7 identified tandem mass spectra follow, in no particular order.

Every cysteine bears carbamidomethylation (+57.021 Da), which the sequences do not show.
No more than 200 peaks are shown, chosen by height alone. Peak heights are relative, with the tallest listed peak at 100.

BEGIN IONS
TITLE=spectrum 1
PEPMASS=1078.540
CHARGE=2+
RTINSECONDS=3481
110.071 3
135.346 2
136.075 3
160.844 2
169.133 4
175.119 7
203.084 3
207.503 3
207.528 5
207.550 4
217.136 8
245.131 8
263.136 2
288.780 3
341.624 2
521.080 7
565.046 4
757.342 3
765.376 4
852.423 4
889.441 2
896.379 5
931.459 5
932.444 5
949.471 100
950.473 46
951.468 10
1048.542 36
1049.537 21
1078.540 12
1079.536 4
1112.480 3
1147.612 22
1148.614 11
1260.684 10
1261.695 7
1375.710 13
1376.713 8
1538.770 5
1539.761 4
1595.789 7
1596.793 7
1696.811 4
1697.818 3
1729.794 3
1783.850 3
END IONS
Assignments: 175.119 (y1 +R), 765.376 (y6), 852.423 (y7 +S), 949.471 (y8 +P), 1048.542 (y9 +V), 1147.612 (y10 +V), 1260.684 (y11 +L), 1375.710 (y12 +D), 1538.770 (y13 +Y), 1595.789 (y14 +G), 1783.850 (y16 +ST), 245.131 (b2 +LM), 896.379 (b9), 931.459 (y8-H2O), 932.444 (y8-NH3), 217.136 (a2), 1078.540 (parent++), 203.084 (internal MA), 136.075 (imm. Y), 950.473 (y8 isotope), 1049.537 (y9 isotope), 1148.614 (y10 isotope), 1261.695 (y11 isotope), 1376.713 (y12 isotope), 1539.761 (y13 isotope), 1596.793 (y14 isotope)
First choice: LMAGSTGYDLVVPSSNFLER - 99%
Modified residues: none
Bond coverage: 12 of 19
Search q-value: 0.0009
Stretches of unproven order: L1-M2, A3-G4, S5-T6, S15-E19

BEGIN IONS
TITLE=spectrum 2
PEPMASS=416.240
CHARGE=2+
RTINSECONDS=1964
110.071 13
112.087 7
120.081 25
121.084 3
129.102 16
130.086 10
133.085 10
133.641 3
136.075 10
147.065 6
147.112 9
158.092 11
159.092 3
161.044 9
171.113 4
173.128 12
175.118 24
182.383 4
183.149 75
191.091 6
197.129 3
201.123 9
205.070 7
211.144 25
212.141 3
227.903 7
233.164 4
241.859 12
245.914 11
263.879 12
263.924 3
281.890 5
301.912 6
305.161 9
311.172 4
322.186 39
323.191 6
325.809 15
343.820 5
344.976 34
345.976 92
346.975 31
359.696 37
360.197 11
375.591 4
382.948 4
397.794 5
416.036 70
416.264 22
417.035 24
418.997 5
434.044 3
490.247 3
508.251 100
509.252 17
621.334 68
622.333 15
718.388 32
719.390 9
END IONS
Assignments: 175.118 (y1 +R), 322.186 (y2 +F), 508.251 (y4 +GE), 621.334 (y5 +I), 311.172 (y5++), 718.388 (y6 +P), 359.696 (y6++), 211.144 (b2 +LP), 158.092 (y1-NH3), 305.161 (y2-NH3), 183.149 (a2), 171.113 (internal IG), 112.087 (imm. R-NH3), 120.081 (imm. F), 121.084 (imm. F isotope), 323.191 (y2 isotope), 360.197 (y6++ isotope), 509.252 (y4 isotope), 622.333 (y5 isotope), 719.390 (y6 isotope)
First choice: LPIGEFR - 95%
Modified residues: none
Bond coverage: 5 of 6
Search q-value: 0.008
Stretches of unproven order: G4-E5

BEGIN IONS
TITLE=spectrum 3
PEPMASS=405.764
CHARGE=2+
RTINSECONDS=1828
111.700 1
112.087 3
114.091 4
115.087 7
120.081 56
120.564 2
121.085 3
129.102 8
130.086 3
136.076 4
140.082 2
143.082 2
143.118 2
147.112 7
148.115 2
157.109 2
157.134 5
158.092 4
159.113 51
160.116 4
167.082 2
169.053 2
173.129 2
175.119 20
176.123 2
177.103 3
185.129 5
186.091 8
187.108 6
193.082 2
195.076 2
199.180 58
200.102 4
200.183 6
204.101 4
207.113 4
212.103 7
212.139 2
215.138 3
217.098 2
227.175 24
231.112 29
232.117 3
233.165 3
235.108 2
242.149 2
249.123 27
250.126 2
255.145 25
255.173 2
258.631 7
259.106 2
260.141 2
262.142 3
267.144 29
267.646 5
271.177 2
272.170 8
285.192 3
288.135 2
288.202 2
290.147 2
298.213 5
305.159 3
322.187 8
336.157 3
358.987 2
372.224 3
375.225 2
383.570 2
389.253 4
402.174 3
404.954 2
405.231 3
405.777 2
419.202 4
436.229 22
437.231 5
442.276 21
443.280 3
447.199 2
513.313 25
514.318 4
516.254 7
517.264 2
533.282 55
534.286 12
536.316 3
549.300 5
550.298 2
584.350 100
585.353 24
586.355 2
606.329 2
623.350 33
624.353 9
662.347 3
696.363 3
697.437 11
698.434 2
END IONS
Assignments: 175.119 (y1 +R), 272.170 (y2 +P), 442.276 (y4 +GL), 513.313 (y5 +A), 584.350 (y6 +A), 697.437 (y7 +L), 227.175 (b2 +LL), 298.213 (b3 +A), 157.109 (y1-H2O), 158.092 (y1-NH3), 255.145 (y2-NH3), 199.180 (a2), 200.102 (internal AAG), 242.149 (internal AGL), 112.087 (imm. R-NH3), 176.123 (y1 isotope), 200.183 (a2 isotope), 443.280 (y4 isotope), 514.318 (y5 isotope), 585.353 (y6 isotope), 586.355 (y6 2nd isotope)
First choice: LLAAGLPR - 99%
Modified residues: none
Bond coverage: 6 of 7
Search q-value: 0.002
Stretches of unproven order: G5-L6

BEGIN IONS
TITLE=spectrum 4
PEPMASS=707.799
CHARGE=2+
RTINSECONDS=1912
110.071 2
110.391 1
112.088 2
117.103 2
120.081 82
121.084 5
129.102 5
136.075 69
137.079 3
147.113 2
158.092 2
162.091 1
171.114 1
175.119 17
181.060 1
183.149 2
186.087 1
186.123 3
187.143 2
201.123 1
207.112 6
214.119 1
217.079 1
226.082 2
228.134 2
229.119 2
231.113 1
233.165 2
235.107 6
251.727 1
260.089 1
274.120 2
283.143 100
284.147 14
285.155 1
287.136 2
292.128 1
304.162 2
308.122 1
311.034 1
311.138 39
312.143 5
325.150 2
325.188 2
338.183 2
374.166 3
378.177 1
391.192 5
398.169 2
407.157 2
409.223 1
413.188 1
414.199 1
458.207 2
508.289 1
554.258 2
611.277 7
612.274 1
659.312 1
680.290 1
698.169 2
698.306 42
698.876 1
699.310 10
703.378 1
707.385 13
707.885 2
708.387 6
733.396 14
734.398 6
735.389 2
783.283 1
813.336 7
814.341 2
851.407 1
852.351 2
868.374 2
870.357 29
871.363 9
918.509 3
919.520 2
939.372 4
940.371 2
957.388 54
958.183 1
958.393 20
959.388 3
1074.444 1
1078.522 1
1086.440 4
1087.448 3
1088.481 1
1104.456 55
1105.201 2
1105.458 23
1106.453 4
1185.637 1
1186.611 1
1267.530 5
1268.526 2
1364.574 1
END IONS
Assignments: 175.119 (y1 +R), 304.162 (y2 +E), 391.192 (y3 +S), 554.258 (y4 +Y), 611.277 (y5 +G), 698.306 (y6 +S), 813.336 (y7 +D), 870.357 (y8 +G), 957.388 (y9 +S), 1104.456 (y10 +F), 1267.530 (y11 +Y), 311.138 (b2 +FY), 458.207 (b3 +F), 158.092 (y1-NH3), 287.136 (y2-NH3), 374.166 (y3-NH3), 398.169 (y7-H2O++), 852.351 (y8-H2O), 939.372 (y9-H2O), 1086.440 (y10-H2O), 283.143 (a2), 207.112 (internal FS-CO), 217.079 (internal SE), 235.107 (internal FS), 260.089 (internal SGD), 274.120 (internal FSG-H2O), 292.128 (internal FSG), 308.122 (internal SGY), 407.157 (internal FSGD), 112.088 (imm. R-NH3), 120.081 (imm. F), 136.075 (imm. Y), 121.084 (imm. F isotope), 137.079 (imm. Y isotope), 284.147 (a2 isotope), 312.143 (b2 isotope), 699.310 (y6 isotope), 814.341 (y7 isotope), 871.363 (y8 isotope), 940.371 (y9-H2O isotope), 958.393 (y9 isotope), 959.388 (y9 2nd isotope), 1087.448 (y10-H2O isotope), 1105.458 (y10 isotope), 1106.453 (y10 2nd isotope), 1268.526 (y11 isotope)
First choice: FYFSGDSGYSER - 99%
Modified residues: none
Bond coverage: 11 of 11
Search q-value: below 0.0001
Stretches of unproven order: none

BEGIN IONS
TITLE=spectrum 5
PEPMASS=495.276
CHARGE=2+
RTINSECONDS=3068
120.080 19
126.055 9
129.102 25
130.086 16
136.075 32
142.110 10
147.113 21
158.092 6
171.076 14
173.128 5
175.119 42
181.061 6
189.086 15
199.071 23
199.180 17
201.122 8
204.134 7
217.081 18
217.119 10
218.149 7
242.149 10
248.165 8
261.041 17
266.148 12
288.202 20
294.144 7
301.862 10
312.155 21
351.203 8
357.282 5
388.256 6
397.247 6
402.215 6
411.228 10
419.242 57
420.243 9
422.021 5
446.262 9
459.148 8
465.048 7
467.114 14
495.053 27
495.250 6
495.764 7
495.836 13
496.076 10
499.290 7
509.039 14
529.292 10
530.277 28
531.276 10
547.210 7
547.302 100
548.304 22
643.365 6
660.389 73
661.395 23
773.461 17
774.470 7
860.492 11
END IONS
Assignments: 175.119 (y1 +R), 288.202 (y2 +L), 419.242 (y3 +M), 547.302 (y4 +Q), 660.389 (y5 +L), 773.461 (y6 +L), 860.492 (y7 +S), 217.081 (b2 +ES), 158.092 (y1-NH3), 402.215 (y3-NH3), 529.292 (y4-H2O), 530.277 (y4-NH3), 643.365 (y5-NH3), 199.071 (b2-H2O), 312.155 (b3-H2O), 189.086 (a2), 173.128 (internal SL-CO), 201.122 (internal SL), 242.149 (internal LQ), 420.243 (y3 isotope), 531.276 (y4-NH3 isotope), 548.304 (y4 isotope), 661.395 (y5 isotope), 774.470 (y6 isotope)
First choice: ESLLQMLR - 99%
Modified residues: none
Bond coverage: 7 of 7
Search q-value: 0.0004
Stretches of unproven order: none

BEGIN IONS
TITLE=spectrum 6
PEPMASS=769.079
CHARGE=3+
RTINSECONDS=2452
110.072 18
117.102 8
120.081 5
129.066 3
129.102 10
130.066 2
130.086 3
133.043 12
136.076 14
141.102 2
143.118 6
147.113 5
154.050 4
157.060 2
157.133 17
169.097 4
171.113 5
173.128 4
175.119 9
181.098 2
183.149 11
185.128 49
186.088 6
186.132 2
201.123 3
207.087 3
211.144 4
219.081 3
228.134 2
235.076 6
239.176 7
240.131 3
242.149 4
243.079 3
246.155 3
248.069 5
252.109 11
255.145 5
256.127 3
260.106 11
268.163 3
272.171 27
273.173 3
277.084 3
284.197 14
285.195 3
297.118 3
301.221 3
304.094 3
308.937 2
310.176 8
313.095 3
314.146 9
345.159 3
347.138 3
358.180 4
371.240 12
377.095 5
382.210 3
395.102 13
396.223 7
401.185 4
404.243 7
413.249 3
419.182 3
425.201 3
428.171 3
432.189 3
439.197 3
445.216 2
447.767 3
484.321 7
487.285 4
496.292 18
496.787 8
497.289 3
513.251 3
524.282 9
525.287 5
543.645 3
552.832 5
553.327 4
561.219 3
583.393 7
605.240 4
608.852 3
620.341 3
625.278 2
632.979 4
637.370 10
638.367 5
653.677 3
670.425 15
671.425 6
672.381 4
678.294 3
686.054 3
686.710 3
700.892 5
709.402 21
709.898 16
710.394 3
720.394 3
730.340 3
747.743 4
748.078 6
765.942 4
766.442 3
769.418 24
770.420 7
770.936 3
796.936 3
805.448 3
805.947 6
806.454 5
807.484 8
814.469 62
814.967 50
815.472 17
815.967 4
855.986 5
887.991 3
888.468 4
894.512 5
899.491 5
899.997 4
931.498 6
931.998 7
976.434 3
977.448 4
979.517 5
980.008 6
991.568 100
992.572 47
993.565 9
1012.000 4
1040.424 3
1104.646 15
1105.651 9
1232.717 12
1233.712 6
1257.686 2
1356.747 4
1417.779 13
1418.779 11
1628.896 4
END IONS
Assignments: 175.119 (y1 +R), 272.171 (y2 +P), 371.240 (y3 +V), 484.321 (y4 +I), 583.393 (y5 +V), 670.425 (y6 +S), 807.484 (y7 +H), 404.243 (y7++), 894.512 (y8 +S), 447.767 (y8++), 991.568 (y9 +P), 496.292 (y9++), 1104.646 (y10 +L), 552.832 (y10++), 1232.717 (y11 +Q), 1417.779 (y13 +GQ), 709.402 (y13++), 765.942 (y14++ +I), 814.469 (y15++ +P), 887.991 (y16++ +M(+15.99)), 931.498 (y17++ +S), 185.128 (b2 +LA), 284.197 (b3 +V), 678.294 (b6 +CSM(+15.99)), 255.145 (y2-NH3), 487.285 (y9-H2O++), 672.381 (y12-NH3++), 700.892 (y13-NH3++), 805.448 (y15-H2O++), 805.947 (y15-NH3++), 855.986 (y16-CH4SO++), 513.251 (b5-H2O), 157.133 (a2), 747.743 (parent-CH4SO+++), 143.118 (internal AV-CO), 171.113 (internal AV), 183.149 (internal PI-CO), 186.088 (internal GQ), 211.144 (internal PI), 235.076 (internal SM(+15.99)), 242.149 (internal QL), 248.069 (internal CS), 260.106 (internal VC), 268.163 (internal PIG), 314.146 (internal GQQ), 347.138 (internal VCS), 358.180 (internal M(+15.99)PI), 377.095 (internal CSM(+15.99)-H2O), 395.102 (internal CSM(+15.99)), 396.223 (internal PIGQ), 524.282 (internal PIGQQ), 637.370 (internal PIGQQL), 110.072 (imm. H), 133.043 (imm. C(cam)), 186.132 (b2 isotope), 273.173 (y2 isotope), 525.287 (internal PIGQQ isotope), 638.367 (internal PIGQQL isotope), 671.425 (y6 isotope), 709.898 (y13++ isotope), 710.394 (y13++ 2nd isotope), 748.078 (parent-CH4SO+++ isotope), 766.442 (y14++ isotope), 806.454 (y15-NH3++ isotope), 814.967 (y15++ isotope), 815.472 (y15++ 2nd isotope), 815.967 (y15++ 3rd isotope), 931.998 (y17++ isotope), 992.572 (y9 isotope), 1105.651 (y10 isotope), 1233.712 (y11 isotope), 1418.779 (y13 isotope)
First choice: LAVCSM(+15.99)PIGQQLPSHSVIVPR - 99%
Modified residues: oxidation on M6
Bond coverage: 18 of 20
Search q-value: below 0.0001
Stretches of unproven order: L1-A2, G9-Q10

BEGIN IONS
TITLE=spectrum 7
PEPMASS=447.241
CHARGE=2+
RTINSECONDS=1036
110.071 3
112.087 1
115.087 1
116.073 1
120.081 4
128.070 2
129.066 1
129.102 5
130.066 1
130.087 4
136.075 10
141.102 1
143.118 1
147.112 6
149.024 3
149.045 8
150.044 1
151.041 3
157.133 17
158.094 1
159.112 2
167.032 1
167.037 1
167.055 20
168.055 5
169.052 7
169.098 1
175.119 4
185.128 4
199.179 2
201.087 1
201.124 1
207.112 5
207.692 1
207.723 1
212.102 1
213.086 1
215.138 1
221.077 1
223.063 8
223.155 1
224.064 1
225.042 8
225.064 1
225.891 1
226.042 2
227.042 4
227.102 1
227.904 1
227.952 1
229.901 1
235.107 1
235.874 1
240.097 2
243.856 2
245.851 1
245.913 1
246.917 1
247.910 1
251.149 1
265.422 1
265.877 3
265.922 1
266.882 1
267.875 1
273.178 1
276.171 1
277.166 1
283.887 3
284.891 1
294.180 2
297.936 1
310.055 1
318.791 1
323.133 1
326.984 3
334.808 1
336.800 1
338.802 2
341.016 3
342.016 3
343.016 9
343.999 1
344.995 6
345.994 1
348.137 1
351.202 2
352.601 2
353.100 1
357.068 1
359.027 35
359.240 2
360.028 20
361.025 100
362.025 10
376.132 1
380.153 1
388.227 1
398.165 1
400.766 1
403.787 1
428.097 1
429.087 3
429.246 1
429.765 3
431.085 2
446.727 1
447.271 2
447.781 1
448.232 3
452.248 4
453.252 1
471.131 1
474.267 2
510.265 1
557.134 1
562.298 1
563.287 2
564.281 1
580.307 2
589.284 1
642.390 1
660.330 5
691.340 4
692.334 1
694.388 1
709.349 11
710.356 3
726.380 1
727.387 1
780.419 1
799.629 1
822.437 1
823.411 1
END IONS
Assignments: 147.112 (y1 +K), 294.180 (y2 +F), 351.202 (y3 +G), 452.248 (y4 +T), 580.307 (y5 +Q), 709.349 (y6 +E), 822.437 (y7 +L), 185.128 (b2 +AL), 129.102 (y1-H2O), 130.087 (y1-NH3), 276.171 (y2-H2O), 562.298 (y5-H2O), 691.340 (y6-H2O), 157.133 (a2), 120.081 (imm. F), 453.252 (y4 isotope), 710.356 (y6 isotope)
First choice: ALEQTGFK - 99%
Modified residues: none
Bond coverage: 7 of 7
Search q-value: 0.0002
Stretches of unproven order: none

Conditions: Cleavage enzyme: trypsin. Fragmentation: HCD; instrument: Q Exactive.